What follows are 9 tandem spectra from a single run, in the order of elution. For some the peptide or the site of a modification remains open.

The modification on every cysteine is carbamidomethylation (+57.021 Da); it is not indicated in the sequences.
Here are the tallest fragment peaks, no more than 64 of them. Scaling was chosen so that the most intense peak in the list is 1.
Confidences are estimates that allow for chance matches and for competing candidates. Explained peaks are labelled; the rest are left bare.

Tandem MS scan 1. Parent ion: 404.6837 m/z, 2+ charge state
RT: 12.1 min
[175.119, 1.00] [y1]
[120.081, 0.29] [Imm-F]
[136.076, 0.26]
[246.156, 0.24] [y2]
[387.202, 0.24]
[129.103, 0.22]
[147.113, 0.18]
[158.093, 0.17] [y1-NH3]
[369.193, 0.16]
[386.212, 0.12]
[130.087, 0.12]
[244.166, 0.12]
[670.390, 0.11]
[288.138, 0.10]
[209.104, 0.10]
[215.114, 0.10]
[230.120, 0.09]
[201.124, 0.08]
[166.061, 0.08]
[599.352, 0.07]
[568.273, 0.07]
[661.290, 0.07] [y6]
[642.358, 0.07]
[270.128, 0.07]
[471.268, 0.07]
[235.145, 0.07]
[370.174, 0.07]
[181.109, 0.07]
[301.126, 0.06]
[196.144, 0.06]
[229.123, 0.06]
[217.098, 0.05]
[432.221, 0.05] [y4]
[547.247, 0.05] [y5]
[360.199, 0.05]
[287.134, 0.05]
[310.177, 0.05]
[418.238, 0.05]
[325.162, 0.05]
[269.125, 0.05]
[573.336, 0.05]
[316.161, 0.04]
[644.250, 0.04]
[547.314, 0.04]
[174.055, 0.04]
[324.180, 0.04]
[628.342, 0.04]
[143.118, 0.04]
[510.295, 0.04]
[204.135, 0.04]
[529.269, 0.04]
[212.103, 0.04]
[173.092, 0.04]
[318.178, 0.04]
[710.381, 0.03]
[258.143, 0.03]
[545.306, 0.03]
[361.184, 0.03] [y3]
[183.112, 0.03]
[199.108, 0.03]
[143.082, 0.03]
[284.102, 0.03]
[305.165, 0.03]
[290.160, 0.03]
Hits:
1. FNDADAR (prob. 99%)
Chemical formula: C33H49N11O13
Theoretical neutral mass: 807.3511 Da
Mass error: +2.1 ppm
Share of listed intensity explained: 32%
Residues whose order the peaks leave open: none

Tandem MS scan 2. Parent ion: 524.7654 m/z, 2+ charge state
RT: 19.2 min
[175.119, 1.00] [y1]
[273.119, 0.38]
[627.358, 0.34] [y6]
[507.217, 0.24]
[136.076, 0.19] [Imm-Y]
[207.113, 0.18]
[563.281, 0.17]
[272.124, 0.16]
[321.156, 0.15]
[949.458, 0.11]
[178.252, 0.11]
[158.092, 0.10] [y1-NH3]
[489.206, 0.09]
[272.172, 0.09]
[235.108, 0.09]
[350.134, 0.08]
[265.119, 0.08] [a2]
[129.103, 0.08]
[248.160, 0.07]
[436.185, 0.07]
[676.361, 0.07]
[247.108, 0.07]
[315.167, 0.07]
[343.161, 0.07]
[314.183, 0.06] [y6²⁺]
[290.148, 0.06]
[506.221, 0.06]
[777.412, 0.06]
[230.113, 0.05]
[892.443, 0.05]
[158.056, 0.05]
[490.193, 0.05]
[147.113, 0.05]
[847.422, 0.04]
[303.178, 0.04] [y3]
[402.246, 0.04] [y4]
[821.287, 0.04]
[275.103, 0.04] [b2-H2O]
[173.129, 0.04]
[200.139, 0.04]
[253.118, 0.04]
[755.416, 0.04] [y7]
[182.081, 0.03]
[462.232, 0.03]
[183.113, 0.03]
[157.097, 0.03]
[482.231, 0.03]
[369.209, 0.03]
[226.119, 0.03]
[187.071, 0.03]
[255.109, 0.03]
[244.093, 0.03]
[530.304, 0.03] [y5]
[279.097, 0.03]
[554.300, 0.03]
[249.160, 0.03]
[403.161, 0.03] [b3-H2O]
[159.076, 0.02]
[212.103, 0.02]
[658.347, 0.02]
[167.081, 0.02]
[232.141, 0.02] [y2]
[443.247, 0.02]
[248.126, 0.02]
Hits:
1. EYQPQVAGR selected as M+1 (prob. 99%)
Chemical formula: C45H70N14O15
Theoretical neutral mass: 1046.5145 Da
Share of listed intensity explained: 37%
Residues whose order the peaks leave open: E1-Y2
Probably mixed in: VGDTITSAER [z=2] - b2 157.097 | b3 272.124 | y4 462.232 | y5 563.281 | y6 676.361 | y7 777.412 | y8 892.443 | y9 949.458

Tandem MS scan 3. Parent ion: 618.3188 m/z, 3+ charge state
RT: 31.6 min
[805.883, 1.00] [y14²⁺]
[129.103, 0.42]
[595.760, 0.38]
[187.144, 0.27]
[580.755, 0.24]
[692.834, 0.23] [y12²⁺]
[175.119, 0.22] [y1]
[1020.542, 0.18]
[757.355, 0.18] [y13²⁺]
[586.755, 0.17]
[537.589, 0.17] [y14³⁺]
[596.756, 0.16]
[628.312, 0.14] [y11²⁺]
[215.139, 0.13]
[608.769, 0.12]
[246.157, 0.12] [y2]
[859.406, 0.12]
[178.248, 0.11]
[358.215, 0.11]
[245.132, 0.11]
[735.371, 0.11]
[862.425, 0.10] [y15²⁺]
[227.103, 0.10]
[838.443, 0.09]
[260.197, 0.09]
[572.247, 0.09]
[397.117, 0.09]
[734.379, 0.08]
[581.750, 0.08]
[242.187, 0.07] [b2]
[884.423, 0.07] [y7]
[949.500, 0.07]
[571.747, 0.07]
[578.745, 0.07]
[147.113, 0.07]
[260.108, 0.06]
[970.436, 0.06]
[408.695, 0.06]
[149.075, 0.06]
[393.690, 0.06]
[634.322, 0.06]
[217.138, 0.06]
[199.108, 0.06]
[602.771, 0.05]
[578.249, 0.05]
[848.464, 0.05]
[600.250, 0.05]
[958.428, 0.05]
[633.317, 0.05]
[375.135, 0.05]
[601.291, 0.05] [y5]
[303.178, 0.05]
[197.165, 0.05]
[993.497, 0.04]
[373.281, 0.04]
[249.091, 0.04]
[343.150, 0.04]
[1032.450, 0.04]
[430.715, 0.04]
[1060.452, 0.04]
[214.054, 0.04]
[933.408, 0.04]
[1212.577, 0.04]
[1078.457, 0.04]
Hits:
1. KLPEEGASRPWPEEAR selected as M+1 (prob. 99%)
Chemical formula: C81H126N24O26
Theoretical neutral mass: 1850.9275 Da
Share of listed intensity explained: 32%
Residues whose order the peaks leave open: G6-R9, P10-W11, P12-E14

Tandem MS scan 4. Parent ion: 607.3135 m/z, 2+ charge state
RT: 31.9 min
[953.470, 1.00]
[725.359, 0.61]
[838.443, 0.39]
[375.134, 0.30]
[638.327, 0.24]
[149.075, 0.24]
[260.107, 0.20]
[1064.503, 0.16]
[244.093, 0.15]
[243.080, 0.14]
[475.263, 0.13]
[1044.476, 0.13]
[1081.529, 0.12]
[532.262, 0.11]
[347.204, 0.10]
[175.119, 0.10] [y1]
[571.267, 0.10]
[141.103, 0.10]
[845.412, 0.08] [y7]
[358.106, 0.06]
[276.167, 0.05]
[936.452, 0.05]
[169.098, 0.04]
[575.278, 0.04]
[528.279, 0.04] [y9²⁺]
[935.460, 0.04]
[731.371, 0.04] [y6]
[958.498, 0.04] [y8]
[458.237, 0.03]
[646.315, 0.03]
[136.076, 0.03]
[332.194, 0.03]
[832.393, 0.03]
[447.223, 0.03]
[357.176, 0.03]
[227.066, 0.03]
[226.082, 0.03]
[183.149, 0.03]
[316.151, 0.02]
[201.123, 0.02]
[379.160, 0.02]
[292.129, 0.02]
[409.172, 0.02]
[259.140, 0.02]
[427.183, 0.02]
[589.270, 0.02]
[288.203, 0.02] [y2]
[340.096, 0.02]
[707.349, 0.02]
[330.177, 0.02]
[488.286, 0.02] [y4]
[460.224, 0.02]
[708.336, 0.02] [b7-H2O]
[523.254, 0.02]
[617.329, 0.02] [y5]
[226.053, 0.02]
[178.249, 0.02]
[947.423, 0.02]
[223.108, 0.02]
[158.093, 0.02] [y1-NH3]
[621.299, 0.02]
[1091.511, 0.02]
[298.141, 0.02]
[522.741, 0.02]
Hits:
1. TGPLNNEAELR (prob. 90%)
Chemical formula: C50H84N16O19
Theoretical neutral mass: 1212.6099 Da
Mass error: +2.1 ppm
Share of listed intensity explained: 7%
Residues whose order the peaks leave open: T1-G2, A8-E9

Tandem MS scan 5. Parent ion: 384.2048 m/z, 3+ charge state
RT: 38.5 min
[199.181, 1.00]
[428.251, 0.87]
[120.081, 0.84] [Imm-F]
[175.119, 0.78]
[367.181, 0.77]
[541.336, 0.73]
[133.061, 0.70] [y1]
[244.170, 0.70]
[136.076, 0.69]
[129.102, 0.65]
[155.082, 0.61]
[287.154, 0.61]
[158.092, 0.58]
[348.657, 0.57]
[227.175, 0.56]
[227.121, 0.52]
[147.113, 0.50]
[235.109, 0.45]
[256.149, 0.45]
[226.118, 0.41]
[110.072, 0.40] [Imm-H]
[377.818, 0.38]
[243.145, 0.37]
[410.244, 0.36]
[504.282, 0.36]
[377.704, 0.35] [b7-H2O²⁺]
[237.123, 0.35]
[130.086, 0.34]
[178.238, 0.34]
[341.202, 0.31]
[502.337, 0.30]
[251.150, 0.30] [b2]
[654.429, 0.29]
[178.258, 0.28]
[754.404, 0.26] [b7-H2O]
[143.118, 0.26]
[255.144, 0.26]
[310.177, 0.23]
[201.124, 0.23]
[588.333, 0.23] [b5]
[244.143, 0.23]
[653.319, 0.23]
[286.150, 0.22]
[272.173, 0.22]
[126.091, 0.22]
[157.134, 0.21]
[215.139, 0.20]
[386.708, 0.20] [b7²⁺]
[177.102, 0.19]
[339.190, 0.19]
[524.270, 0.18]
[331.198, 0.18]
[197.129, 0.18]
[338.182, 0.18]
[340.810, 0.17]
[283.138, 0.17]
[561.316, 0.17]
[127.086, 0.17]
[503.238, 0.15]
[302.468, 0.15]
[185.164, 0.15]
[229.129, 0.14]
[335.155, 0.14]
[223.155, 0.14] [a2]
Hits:
1. LHIHSPSFVN (prob. 55%)

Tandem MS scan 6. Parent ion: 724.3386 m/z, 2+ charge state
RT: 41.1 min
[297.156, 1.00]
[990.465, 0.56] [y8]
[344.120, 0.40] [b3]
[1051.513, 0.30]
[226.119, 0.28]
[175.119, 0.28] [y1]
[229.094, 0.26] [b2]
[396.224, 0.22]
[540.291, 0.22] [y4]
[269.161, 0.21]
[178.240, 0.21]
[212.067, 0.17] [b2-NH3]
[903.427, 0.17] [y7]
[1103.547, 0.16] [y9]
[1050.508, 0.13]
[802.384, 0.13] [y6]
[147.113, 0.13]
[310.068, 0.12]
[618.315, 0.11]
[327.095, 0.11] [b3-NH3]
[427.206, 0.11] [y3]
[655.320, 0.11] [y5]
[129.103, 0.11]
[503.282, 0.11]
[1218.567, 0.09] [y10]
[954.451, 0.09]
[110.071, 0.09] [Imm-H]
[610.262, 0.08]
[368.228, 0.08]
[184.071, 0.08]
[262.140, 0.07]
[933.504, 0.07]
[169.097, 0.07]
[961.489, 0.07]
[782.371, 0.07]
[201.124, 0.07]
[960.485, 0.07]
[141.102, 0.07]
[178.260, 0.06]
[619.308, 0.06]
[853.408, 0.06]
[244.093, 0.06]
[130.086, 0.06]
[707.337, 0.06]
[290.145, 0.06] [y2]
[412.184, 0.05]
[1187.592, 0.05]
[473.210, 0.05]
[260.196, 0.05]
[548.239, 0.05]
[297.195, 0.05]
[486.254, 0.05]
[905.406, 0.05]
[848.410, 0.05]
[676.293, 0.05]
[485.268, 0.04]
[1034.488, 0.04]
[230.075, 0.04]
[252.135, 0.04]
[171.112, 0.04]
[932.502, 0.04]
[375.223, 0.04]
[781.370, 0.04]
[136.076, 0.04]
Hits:
1. NNDISTFDIHDR selected as M+1 (prob. 99%)
Chemical formula: C60H91N19O23
Theoretical neutral mass: 1445.6535 Da
Share of listed intensity explained: 36%
Residues whose order the peaks leave open: none

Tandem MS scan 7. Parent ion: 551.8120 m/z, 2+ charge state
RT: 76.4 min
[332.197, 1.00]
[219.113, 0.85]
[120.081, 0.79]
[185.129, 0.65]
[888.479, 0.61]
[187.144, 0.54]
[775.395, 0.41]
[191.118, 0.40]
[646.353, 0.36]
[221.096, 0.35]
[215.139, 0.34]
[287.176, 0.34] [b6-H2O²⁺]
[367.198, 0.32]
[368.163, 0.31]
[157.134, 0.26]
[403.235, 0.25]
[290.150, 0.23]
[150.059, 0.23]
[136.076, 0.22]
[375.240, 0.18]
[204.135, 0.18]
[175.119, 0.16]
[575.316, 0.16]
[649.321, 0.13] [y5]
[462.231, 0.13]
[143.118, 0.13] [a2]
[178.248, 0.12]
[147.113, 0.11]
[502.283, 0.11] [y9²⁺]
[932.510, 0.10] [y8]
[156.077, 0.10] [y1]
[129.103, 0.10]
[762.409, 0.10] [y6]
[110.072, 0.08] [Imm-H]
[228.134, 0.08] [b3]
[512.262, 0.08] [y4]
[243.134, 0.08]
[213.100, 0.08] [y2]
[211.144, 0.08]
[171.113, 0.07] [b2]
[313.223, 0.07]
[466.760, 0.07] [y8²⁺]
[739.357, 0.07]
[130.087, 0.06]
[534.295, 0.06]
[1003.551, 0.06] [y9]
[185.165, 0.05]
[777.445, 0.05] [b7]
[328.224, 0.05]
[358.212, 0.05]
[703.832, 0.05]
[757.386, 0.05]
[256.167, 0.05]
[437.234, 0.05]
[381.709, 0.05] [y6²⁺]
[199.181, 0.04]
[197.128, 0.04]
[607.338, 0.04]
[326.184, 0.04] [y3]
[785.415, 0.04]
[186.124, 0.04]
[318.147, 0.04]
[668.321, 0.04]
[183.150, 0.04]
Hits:
1. VAGILHWLGH (prob. 90%)
Chemical formula: C53H79N15O11
Theoretical neutral mass: 1101.6083 Da
Mass error: +1.0 ppm
Share of listed intensity explained: 14%
Residues whose order the peaks leave open: none

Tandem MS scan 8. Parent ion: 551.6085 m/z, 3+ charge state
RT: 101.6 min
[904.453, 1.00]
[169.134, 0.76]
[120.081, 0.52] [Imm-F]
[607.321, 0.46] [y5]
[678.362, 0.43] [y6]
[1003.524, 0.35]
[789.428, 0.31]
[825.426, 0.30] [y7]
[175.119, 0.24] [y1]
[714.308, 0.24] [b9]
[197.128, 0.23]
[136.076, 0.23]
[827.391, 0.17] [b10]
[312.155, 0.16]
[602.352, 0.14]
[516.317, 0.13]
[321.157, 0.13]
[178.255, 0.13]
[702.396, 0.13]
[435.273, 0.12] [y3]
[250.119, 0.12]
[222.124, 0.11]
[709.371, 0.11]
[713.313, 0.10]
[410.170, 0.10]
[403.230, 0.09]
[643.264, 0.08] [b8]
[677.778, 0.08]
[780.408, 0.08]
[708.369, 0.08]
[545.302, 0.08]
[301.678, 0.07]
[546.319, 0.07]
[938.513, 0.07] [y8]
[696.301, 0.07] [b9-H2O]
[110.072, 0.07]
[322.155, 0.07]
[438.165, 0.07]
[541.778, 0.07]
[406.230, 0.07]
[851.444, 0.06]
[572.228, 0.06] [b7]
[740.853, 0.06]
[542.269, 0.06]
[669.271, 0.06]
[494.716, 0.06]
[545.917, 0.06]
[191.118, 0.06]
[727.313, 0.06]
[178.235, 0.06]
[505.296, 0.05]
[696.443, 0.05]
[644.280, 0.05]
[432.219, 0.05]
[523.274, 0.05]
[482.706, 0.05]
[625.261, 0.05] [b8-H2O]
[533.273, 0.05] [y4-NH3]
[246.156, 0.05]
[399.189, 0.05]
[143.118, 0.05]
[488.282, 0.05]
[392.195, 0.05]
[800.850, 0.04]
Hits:
1. AGAGGEEAALFAGDLFR selected as M+1 (prob. 99%)
Chemical formula: C73H110N20O24
Theoretical neutral mass: 1650.8002 Da
Share of listed intensity explained: 31%
Residues whose order the peaks leave open: A1-E7, G13-D14, L15-F16

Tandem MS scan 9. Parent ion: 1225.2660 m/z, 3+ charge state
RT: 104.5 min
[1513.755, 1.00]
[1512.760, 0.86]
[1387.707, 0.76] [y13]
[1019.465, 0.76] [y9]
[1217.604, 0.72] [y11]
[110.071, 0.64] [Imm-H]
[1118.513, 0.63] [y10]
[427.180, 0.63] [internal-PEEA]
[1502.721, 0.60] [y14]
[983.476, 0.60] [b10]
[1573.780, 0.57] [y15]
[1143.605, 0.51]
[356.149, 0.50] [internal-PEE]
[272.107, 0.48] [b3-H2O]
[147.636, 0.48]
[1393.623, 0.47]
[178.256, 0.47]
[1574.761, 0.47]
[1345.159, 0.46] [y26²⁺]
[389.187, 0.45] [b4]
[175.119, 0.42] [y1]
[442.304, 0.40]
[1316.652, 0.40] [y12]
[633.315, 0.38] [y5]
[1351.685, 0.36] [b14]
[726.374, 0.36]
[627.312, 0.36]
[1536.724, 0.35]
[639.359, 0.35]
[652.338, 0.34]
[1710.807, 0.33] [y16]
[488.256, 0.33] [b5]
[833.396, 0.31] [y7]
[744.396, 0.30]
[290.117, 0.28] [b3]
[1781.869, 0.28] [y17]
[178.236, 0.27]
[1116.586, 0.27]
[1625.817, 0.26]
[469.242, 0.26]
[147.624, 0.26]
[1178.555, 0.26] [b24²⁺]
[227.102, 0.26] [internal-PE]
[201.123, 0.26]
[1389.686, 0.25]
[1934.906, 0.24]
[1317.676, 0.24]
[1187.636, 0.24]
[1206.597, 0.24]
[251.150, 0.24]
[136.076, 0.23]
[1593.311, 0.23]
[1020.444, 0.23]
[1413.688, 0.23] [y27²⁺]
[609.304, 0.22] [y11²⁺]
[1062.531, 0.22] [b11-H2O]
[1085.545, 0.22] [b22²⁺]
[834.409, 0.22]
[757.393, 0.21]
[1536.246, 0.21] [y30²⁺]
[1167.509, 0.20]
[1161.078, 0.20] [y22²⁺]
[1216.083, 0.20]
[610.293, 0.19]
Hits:
1. GTMVVLGGMHPSALPEEAIAHADAVVVGEAEGSWQR selected as M+2 (prob. 90%)
Chemical formula: C159H251N45O51S2
Theoretical neutral mass: 3670.7872 Da
Share of listed intensity explained: 53%
Residues whose order the peaks leave open: G1-M3, G7-M9, P11-L14, P15-I19, G28-E29, A30-E31, G32-Q35

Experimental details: Taxon: Moorella thermoacetica ATCC 39073. Conditions of this sample: strain: ATCC 39073. Digestion of the proteins employed trypsin. The instrument was Orbitrap Fusion Lumos, and the fragmentation method was HCD.